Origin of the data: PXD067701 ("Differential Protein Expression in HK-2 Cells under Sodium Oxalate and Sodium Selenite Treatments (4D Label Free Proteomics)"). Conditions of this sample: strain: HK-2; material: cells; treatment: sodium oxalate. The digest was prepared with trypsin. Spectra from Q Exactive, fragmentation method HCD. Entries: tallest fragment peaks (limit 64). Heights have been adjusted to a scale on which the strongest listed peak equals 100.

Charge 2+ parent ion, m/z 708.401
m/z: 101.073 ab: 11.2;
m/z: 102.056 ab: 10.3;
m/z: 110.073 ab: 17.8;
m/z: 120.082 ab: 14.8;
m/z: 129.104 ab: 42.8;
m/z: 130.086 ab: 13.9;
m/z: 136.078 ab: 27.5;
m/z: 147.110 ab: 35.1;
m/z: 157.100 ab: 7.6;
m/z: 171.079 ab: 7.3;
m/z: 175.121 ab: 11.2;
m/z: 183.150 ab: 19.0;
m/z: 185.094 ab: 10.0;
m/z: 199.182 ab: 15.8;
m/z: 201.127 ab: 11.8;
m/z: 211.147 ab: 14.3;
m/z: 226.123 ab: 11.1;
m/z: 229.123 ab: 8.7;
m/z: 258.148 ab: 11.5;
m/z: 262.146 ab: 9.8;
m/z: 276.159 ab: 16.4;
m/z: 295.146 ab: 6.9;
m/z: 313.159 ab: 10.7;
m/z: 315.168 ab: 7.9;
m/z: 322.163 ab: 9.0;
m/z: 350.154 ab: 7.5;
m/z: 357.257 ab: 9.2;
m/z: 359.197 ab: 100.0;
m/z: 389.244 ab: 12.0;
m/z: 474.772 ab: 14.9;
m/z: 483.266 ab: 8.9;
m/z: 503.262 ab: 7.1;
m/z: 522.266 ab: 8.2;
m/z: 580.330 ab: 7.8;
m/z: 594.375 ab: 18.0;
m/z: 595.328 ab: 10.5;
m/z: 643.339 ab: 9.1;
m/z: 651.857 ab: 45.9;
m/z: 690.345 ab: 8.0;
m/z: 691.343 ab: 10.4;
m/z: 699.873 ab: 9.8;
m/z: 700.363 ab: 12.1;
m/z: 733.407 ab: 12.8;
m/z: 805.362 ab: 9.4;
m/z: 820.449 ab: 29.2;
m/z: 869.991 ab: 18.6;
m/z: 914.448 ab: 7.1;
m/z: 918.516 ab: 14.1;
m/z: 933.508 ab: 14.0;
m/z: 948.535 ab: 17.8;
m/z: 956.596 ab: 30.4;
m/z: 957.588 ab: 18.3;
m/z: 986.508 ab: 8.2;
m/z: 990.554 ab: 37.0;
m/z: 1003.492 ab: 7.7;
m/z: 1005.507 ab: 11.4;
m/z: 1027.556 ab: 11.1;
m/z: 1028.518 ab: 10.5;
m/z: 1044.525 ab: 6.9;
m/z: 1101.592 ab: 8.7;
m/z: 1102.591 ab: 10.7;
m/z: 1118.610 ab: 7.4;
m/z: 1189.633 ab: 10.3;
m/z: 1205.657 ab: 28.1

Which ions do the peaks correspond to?
276.159 is y2 +EK; 389.244 is y3 +L; 733.407 is y7; 820.449 is y8 +S; 990.554 is y10 +GL; 1118.610 is y11 +Q; 1205.657 is y12 +S; 651.857 is y13^2 +P; 211.147 is b2 +LP; 483.266 is b5 +SQG; 1027.556 is b11; 129.104 is y1-H2O; 130.086 is y1-NH3; 258.148 is y2-H2O; 1101.592 is y11-NH3; 643.339 is y13-NH3^2; 183.150 is a2; 699.873 is prec-NH3^2; 101.073 is immonium Q; 102.056 is immonium E; 1102.591 is y11-NH3 13C

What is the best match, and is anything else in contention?
1. LPSQGLSSSAVLEK - 99%

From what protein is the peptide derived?
Sphingosine-1-phosphate lyase 1 (SGPL1, O95470), residues 116 to 129.

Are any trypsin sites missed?
No.

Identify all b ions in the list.
b2, b5 and b11.